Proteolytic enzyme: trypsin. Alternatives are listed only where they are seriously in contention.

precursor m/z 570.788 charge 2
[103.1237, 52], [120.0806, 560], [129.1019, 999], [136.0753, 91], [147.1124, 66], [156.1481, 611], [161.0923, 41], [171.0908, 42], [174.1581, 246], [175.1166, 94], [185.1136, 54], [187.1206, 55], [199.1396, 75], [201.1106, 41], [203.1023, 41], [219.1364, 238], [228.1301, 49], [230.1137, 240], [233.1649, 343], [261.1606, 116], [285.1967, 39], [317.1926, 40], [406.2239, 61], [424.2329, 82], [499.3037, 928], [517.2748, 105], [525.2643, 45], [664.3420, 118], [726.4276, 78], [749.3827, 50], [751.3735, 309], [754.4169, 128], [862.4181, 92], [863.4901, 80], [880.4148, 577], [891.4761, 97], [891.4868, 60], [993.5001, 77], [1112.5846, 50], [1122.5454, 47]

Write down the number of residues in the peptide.
A total of 10 residues.

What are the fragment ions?
ion	m/z
y1	175.12
y3	317.19
y5	517.27
y6	664.34
y7	751.37
y8	880.41
y9	993.50
b2	261.16
a2	233.16
imm. F	120.08

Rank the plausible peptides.
- FLESFAEAAR	secure